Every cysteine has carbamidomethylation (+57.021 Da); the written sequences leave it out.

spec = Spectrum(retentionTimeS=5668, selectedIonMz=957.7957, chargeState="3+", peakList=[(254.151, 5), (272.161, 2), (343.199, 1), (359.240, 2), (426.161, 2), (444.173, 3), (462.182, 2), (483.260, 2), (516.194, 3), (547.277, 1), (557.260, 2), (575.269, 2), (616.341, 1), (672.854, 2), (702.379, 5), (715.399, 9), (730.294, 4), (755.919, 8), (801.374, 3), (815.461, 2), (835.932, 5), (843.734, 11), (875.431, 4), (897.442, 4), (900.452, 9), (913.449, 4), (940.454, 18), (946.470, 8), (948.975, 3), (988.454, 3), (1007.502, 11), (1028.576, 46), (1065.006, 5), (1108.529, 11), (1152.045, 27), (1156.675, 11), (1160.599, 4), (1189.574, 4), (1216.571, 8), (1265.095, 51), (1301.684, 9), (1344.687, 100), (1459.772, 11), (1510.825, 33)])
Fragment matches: 359.240 y(3) +IAR | 616.341 y(6) +AAD | 1028.576 y(10) | 1156.675 y(11) +K | 1510.825 y(15) | 755.919 y(15)++ | 835.932 y(16)++ +C | 900.452 y(17)++ +E | 1007.502 y(19)++ +VD | 1065.006 y(20)++ +D | 1108.529 y(21)++ +S | 1152.045 y(22)++ +S | 1216.571 y(23)++ +E | 1265.095 y(24)++ +P | 272.161 b(3) +ASL | 343.199 b(4) +A | 254.151 b(3)-H2O | 483.260 int PAGEK | 516.194 int PESSD
Putative IDs:
1. ASLAPESSDVDECPAGEKPTLTAADIAR 0.99
Mass error: +1.7 ppm; Matched intensity: 52%; Cleavages seen: 14 of 27; Species: Toxoplasma gondii; Residues the ladder does not order: A1-L3, V10-D11, P14-E17, P19-T22, A23-D25, I26-R28

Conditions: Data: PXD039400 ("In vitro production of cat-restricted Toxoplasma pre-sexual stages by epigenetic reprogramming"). The study covers Homo sapiens and Toxoplasma gondii RH. Experimental condition: strain: RH AP2XII-1 mAID / AP2XI-2 mAID; material: infected human foreskin fibroblast cells; genotype: AP2XII-1 and AP2XI-2 conditional double knockdown (auxin-inducible degron); treatment: indole-3-acetic acid (AP2 depletion); time: 48 h; medium: DMEM with 10% fetal bovine serum. Cleavage enzyme: trypsin. Instrument: Q Exactive HF.